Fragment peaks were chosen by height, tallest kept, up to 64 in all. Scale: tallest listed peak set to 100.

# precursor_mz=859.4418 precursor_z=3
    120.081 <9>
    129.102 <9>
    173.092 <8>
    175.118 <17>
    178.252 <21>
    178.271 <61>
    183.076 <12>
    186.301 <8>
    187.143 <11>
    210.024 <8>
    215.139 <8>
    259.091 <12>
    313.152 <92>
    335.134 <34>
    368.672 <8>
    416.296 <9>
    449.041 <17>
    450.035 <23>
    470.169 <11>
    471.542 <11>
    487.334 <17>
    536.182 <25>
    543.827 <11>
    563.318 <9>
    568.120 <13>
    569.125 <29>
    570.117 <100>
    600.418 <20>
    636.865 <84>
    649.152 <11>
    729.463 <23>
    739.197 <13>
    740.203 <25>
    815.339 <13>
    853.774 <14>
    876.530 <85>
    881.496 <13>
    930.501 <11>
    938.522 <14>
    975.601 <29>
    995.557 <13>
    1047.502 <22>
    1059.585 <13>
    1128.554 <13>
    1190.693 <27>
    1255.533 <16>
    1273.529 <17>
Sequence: EAEEENLNKSEISQVFEIALKR
Assignment confidence: 99%
PTMs: none | Formula: C111H182N30O40 | Monoisotopic mass: 2575.3130 Da | Intensity explained: 33% | Bonds covered: 10 of 21 | Protein's organism: Mus musculus | Neutral mass: 2575.304 Da
Marked peaks:
ion	m/z
y7	876.530
y8	975.601
y10	1190.693
y6	729.463
y5	600.418
y4	487.334
y1	175.118
b11-H2O	1255.533
prec-NH3+++	853.774
y18++	1059.585
b20-H2O++	1128.554
b7	815.339
y15++	881.496
b2-H2O	183.076
y9-NH3++	543.827
Imm-F	120.081
y3	416.296
a2	173.092

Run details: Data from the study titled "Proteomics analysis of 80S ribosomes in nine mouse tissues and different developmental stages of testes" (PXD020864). The sample was sourced from Mus musculus. 80S monosomes isolated; proteins extracted in urea buffer, trypsin digested, desalted on tC18 Sep-Pak; nanoLC (Easy-nLC 1200, PepMap C18 trap and 25 cm analytical column) coupled to Orbitrap Fusion Lumos. The sample: material: kidney; time: adult; extract: 80S ribosome (monosome) proteins. Protease: trypsin. The spectra come from Orbitrap Fusion Lumos, and fragmentation was by HCD.